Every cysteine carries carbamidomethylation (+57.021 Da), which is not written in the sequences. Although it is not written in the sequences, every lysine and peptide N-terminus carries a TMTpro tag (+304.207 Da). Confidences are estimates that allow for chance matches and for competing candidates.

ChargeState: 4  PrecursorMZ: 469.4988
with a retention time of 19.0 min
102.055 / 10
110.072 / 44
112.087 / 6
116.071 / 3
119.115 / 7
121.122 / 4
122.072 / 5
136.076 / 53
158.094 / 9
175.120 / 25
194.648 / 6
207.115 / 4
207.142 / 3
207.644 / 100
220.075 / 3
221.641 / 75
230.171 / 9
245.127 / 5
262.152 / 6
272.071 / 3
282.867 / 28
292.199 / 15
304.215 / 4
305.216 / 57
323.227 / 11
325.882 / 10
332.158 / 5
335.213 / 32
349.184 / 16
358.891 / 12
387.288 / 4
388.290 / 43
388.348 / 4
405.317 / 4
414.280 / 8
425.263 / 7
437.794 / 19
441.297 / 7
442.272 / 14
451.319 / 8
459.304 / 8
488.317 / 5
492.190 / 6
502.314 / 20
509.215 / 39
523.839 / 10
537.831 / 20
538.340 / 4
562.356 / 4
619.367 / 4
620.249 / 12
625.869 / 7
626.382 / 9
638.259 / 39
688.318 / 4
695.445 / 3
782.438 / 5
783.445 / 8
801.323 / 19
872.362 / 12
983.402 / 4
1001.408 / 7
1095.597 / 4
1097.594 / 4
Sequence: HKEAYECSSR
Confidence: 0.99
Mods: only the fixed ones; Mass error: +3.2 ppm; Matched intensity: 63%; Backbone bonds with an ion: 9 of 9; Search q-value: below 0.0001
Marked peaks: {"Imm-E": 102.055, "Imm-H": 110.072, "Imm-R-NH3": 112.087, "Imm-Y": 136.076, "y1-NH3": 158.094, "y1": 175.120, "b1^2+": 221.641, "y2-NH3": 245.127, "y2": 262.152, "b2^3+": 292.199, "intact tag": 305.216, "y3-NH3": 332.158, "b3^3+": 335.213, "y3": 349.184, "b4^3+": 358.891, "a1": 414.280, "b2^2+": 437.794, "b1": 442.272, "y4-NH3": 492.190, "b3^2+": 502.314, "y4": 509.215, "b4^2+": 537.831, "int(KE)": 562.356, "b5^2+": 619.367, "y5-H2O": 620.249, "y5": 638.259, "y6": 801.323, "y7": 872.362, "y8-H2O": 983.402, "y8": 1001.408}

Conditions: Sample from Mus musculus. Sample conditions: material: medial prefrontal cortex. Enzyme used for proteolysis: trypsin. MS/MS acquired on Orbitrap Fusion Lumos.